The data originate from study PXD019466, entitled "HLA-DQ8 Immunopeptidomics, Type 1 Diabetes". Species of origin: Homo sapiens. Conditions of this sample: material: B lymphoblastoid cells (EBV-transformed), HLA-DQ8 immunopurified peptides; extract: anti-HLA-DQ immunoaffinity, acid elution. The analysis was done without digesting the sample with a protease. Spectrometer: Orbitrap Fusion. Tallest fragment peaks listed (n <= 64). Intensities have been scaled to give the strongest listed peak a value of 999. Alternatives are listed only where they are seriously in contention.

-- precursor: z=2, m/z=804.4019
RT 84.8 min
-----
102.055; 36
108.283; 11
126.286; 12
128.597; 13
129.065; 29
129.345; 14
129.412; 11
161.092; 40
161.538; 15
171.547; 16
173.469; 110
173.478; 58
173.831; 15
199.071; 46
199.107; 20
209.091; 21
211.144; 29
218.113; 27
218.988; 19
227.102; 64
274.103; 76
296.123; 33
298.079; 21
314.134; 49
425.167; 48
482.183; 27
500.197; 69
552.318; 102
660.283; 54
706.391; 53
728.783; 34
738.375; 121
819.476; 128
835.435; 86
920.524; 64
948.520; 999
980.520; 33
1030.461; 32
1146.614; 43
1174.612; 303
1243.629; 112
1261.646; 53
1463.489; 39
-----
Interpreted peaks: 948.520 (b(9)), 1174.612 (b(11)), 819.476 (b(8)), 1243.629 (b(12)-H2O), 552.318 (b(5)), 274.103 (internal SEG), 500.197 (internal PESEG), 920.524 (a(9)), 227.102 (internal EP), 660.283 (y(7)), 706.391 (b(7)), 1261.646 (b(12)), 314.134 (internal PES), 1146.614 (a(11)), 161.092 (y(2)), 102.055 (immonium E), 296.123 (internal PES-H2O), 129.065 (internal GA), 211.144 (b(2)), 218.113 (y(3)), 209.091 (internal EP-H2O), 199.107 (internal EP-CO)
What it could be:
* LPPPFPGLEPESEGAA (confident, 99%)
Modifications: none; Explained intensity: 76%; From protein: Sorting nexin-1 (SNX1, Q13596); Species: Homo sapiens; Residues the ladder does not order: L1-P2, P3-F5, P6-G7, P10-E11